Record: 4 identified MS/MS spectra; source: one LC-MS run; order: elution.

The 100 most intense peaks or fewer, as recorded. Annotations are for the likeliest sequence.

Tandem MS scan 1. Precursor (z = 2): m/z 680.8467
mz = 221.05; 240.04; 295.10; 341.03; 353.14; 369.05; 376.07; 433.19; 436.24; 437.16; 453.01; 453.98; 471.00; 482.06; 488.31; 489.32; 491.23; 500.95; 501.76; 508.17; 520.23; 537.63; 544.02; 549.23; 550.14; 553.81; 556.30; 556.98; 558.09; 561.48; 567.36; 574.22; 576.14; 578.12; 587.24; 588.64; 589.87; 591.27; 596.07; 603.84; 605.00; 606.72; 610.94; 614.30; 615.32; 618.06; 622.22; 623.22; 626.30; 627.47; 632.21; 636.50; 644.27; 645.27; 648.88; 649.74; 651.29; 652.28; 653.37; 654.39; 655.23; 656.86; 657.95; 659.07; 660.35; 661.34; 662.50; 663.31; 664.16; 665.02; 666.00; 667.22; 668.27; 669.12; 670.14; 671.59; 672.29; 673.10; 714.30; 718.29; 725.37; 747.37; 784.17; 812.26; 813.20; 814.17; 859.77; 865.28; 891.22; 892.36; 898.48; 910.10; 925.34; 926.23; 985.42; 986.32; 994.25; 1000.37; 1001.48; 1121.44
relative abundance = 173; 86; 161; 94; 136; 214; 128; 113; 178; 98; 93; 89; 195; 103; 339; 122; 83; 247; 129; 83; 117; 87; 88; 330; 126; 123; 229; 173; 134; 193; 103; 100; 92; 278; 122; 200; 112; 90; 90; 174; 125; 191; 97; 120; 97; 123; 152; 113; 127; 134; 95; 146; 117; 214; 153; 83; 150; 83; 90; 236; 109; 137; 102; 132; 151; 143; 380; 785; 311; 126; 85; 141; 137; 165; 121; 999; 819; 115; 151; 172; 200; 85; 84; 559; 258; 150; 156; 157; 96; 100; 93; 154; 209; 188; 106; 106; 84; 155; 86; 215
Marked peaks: 376.07 -> y3; 491.23 -> y4; 578.12 -> y5; 725.37 -> y6; 812.26 -> y7; 925.34 -> y8; 1121.44 -> y10; 240.04 -> b2; 436.24 -> b4; 549.23 -> b5; 985.42 -> b9; 671.59 -> prec-H2O^2+; 550.14 -> b5 iso1; 813.20 -> y7 iso1
Peptide call: (-17.03)-QKPVISFSDSNR, probability 99%
Mods: cyclisation to pyroglutamate on the N-terminus
Cleavages seen: 7 of 11
Measured neutral mass: 1359.679 Da

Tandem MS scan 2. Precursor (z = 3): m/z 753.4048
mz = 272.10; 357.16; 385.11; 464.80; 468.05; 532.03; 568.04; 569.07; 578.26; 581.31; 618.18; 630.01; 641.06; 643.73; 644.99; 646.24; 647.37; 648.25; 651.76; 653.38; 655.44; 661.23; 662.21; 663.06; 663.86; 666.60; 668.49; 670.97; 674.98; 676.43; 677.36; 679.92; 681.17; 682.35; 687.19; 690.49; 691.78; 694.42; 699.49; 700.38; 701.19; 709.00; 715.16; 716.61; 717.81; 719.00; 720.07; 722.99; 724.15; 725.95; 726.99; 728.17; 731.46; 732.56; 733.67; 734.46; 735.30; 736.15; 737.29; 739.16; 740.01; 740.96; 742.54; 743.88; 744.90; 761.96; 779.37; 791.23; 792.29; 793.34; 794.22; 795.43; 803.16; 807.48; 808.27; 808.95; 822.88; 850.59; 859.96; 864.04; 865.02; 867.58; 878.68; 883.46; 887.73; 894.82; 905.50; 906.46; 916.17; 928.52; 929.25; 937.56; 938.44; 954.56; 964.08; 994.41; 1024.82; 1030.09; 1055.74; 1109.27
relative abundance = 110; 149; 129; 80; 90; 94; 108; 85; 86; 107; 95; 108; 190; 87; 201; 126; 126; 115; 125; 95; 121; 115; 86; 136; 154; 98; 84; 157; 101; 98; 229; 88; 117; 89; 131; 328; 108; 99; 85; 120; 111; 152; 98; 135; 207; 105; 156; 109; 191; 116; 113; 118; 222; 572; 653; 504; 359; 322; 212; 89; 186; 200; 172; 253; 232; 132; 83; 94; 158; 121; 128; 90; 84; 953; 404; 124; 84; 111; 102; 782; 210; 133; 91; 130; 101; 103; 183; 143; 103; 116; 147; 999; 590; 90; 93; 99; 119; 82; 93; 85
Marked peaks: 928.52 -> y8; 733.67 -> y13^2+; 807.48 -> y14^2+; 864.04 -> y15^2+; 937.56 -> y16^2+; 272.10 -> b3; 385.11 -> b4; 792.29 -> b7
Peptide call: VGDIM(+15.99)IFPQSLLHFQVNVGK, probability 90%
Mods: oxidation on M5
Cleavages seen: 6 of 19
Measured neutral mass: 2257.193 Da

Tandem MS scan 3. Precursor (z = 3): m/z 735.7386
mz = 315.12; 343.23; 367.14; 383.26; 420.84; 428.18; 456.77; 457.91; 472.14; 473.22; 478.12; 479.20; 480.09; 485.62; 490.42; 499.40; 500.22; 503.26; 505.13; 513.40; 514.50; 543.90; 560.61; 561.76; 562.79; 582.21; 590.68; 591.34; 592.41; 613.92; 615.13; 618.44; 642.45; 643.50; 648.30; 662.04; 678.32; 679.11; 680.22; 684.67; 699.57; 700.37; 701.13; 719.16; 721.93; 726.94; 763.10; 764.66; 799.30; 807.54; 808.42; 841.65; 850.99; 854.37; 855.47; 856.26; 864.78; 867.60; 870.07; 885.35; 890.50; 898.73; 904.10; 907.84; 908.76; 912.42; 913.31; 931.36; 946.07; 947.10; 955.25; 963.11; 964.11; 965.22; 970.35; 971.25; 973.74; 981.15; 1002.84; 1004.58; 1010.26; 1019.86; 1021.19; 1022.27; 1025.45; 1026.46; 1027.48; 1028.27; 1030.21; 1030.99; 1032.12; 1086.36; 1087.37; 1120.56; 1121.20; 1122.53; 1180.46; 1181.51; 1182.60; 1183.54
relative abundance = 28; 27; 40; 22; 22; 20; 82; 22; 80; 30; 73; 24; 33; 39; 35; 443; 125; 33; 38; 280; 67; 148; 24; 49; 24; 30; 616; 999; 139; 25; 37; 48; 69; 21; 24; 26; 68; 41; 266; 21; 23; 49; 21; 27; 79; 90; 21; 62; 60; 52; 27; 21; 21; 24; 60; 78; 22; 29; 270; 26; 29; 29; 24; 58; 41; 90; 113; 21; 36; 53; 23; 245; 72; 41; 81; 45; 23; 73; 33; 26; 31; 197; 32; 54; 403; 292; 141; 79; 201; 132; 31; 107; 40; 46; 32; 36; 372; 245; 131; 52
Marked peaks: 478.12 -> y4; 591.34 -> y5; 678.32 -> y6; 970.35 -> y8; 1180.46 -> y10; 590.68 -> y10^2+; 315.12 -> b3; 428.18 -> b4; 912.42 -> b8; 456.77 -> b8^2+; 1025.45 -> b9; 513.40 -> b9^2+; 1122.53 -> b10; 1030.21 -> b18^2+; 479.20 -> y4 iso1; 592.41 -> y5 iso1; 971.25 -> y8 iso1; 1026.46 -> b9 iso1; 1181.51 -> y10 iso1
Peptide call: NSLLLYHAIPIYESISMLK, probability 99%
Mods: none
Cleavages seen: 10 of 18
Measured neutral mass: 2204.194 Da

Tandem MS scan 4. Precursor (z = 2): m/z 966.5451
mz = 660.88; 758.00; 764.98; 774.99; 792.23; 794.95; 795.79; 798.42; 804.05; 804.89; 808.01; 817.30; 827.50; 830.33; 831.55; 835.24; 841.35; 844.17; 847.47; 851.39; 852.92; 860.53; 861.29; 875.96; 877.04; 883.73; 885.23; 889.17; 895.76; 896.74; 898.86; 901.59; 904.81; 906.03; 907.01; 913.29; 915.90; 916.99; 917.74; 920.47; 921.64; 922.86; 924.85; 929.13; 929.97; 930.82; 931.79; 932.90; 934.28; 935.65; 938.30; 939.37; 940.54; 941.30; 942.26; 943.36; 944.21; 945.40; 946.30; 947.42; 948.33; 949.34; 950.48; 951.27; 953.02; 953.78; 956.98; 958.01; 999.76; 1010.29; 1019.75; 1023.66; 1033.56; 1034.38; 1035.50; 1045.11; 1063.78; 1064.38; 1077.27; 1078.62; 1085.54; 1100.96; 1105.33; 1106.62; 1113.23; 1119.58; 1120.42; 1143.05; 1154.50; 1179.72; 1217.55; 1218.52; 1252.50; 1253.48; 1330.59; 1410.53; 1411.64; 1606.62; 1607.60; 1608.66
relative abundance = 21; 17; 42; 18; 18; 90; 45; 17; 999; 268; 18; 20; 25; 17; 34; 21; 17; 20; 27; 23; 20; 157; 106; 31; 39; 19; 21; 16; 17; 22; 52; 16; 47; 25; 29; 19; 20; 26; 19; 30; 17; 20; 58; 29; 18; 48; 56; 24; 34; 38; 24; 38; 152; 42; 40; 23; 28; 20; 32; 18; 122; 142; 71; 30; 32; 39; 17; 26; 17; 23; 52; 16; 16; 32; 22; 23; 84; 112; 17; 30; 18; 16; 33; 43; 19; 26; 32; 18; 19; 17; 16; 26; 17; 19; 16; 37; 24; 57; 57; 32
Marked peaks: 804.05 -> y14^2+; 860.53 -> y15^2+; 827.50 -> b8; 940.54 -> y8-H2O; 794.95 -> y14-H2O^2+
Peptide call: LVIPVGTFFQDLQVIDK, probability 98%
Mods: none
Cleavages seen: 3 of 16
Measured neutral mass: 1931.076 Da

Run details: enzyme=trypsin. The peptide ions were fragmented by CID. MS2 resolution: low (0.5 m/z tolerance).